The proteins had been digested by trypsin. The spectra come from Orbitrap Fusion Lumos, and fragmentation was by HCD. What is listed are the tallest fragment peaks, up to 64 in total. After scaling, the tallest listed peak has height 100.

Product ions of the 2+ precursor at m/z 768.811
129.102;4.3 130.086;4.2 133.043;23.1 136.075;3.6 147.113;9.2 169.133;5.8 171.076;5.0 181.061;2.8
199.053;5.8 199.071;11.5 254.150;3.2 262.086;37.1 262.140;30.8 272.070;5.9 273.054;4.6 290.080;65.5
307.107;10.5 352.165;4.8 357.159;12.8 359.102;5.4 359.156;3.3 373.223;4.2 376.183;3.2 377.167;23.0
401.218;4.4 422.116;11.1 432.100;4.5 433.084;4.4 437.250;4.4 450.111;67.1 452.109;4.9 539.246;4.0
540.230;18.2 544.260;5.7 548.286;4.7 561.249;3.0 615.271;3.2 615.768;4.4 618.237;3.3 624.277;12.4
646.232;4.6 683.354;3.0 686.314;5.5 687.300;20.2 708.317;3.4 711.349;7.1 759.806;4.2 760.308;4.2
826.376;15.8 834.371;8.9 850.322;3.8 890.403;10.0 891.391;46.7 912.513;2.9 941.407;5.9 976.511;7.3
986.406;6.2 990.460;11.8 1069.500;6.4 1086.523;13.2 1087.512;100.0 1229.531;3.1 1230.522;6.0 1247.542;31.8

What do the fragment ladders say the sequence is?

Since the precursor at m/z 768.811 has charge 2+, its neutral mass is 1535.607 Da.

Start at 19.018 (water plus a proton) and follow the y series from the C-terminus:
y1 147.113: +128.095 = K
y2 262.140: +115.027 = D
y3 377.167: +115.027 = maybe D
y4 540.230: +163.063 = Y
y5 687.300: +147.070 = F
y6 834.371: +147.071 = F
y7 891.391: +57.020 = G
y8 990.460: +99.069 = V
y9 1087.512: +97.052 = P
y10 1247.542: +160.030 = C(+57.02)
Step from the final y ion to the whole peptide (MH+): 289.07 = tentatively C(+57.02) + E, order unknown

Starting from a proton (1.007), the b series reads from the N-terminus:
b2 290.080: +289.073 = tentatively C(+57.02) + E, order unknown
b3 450.111: +160.031 = C(+57.02)
b5 646.232: +196.121 = tentatively P + V, order unknown
b7 850.322: +204.090 = tentatively F + G, order unknown

What the steps support is [289.073]C[+57.0215]PVGFFY[115.027]DK; they leave the rest open.

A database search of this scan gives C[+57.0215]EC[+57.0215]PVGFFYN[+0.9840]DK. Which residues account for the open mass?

289.073 Da is C[+57.0215]E, whose residues add up to 289.073.
115.027 Da is N[+0.9840], whose residues add up to 115.027.
Peptide mass: 1535.606 Da (calculated).

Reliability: 98%
Marked peaks: 147.113 -> y1, 262.140 -> y2, 377.167 -> y3, 540.230 -> y4, 687.300 -> y5, 834.371 -> y6, 891.391 -> y7, 990.460 -> y8, 1087.512 -> y9, 544.260 -> y9²⁺, 1247.542 -> y10, 624.277 -> y10²⁺, 290.080 -> b2, 450.111 -> b3, 646.232 -> b5, 850.322 -> b7, 129.102 -> y1-H2O, 130.086 -> y1-NH3, 359.156 -> y3-H2O, 1069.500 -> y9-H2O, 1229.531 -> y10-H2O, 1230.522 -> y10-NH3, 615.271 -> y10-H2O²⁺, 615.768 -> y10-NH3²⁺, 272.070 -> b2-H2O, 432.100 -> b3-H2O, 133.043 -> a1, 262.086 -> a2, 422.116 -> a3, 618.237 -> a5, 759.806 -> parent-H2O²⁺, 254.150 -> internal PVG, 352.165 -> internal GFF, 357.159 -> internal C[+57.0215]PV, 401.218 -> internal PVGF, 548.286 -> internal PVGFF, 711.349 -> internal PVGFFY, 136.075 -> imm(Y), 760.308 -> parent-H2O²⁺ iso1